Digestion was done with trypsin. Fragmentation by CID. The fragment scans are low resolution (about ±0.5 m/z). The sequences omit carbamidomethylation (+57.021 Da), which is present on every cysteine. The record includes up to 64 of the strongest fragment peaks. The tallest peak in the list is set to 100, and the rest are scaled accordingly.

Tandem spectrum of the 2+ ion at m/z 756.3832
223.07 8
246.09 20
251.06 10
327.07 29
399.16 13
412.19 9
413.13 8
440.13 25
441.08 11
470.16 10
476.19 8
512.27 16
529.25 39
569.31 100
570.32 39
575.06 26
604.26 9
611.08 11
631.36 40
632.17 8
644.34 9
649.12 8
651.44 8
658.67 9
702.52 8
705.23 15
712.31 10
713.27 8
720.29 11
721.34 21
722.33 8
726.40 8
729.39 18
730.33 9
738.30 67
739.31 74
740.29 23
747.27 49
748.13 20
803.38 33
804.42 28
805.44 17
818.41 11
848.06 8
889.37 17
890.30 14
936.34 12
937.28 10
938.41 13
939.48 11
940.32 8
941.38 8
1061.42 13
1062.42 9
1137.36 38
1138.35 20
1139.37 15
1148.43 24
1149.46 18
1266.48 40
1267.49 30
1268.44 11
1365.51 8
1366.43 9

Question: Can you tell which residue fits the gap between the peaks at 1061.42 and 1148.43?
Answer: It works out to 87.01, which fits serine (S) (residue mass 87.03).

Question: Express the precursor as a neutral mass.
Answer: From (m/z − 1.00728) × 2 we get 1510.752 Da.

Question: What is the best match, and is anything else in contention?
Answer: SYISGDALTKDDVK - very strong

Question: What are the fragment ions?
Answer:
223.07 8 a2
246.09 20 y2
251.06 10 b2
327.07 29 unknown
399.16 13 unknown
412.19 9 unknown
413.13 8 unknown
440.13 25 unknown
441.08 11 unknown
470.16 10 unknown
476.19 8 y4
512.27 16 unknown
529.25 39 unknown
569.31 100 unknown
570.32 39 unknown
575.06 26 unknown
604.26 9 y5
611.08 11 unknown
631.36 40 y12 2+
632.17 8 unknown
644.34 9 unknown
649.12 8 unknown
651.44 8 unknown
658.67 9 unknown
702.52 8 unknown
705.23 15 y6
712.31 10 unknown
713.27 8 unknown
720.29 11 unknown
721.34 21 unknown
722.33 8 unknown
726.40 8 unknown
729.39 18 unknown
730.33 9 unknown
738.30 67 unknown
739.31 74 unknown
740.29 23 unknown
747.27 49 precursor-H2O 2+
748.13 20 unknown
803.38 33 unknown
804.42 28 unknown
805.44 17 unknown
818.41 11 y7
848.06 8 unknown
889.37 17 y8
890.30 14 unknown
936.34 12 unknown
937.28 10 unknown
938.41 13 unknown
939.48 11 unknown
940.32 8 unknown
941.38 8 unknown
1061.42 13 y10
1062.42 9 y10 M+1
1137.36 38 unknown
1138.35 20 unknown
1139.37 15 unknown
1148.43 24 y11
1149.46 18 y11 M+1
1266.48 40 b12
1267.49 30 b12 M+1
1268.44 11 unknown
1365.51 8 b13
1366.43 9 unknown

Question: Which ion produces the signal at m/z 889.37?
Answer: m/z 889.37 represents y8, namely the last 8 residues (ALTKDDVK), charge 1+.

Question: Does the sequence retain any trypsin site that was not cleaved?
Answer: 1, C-terminal to K10.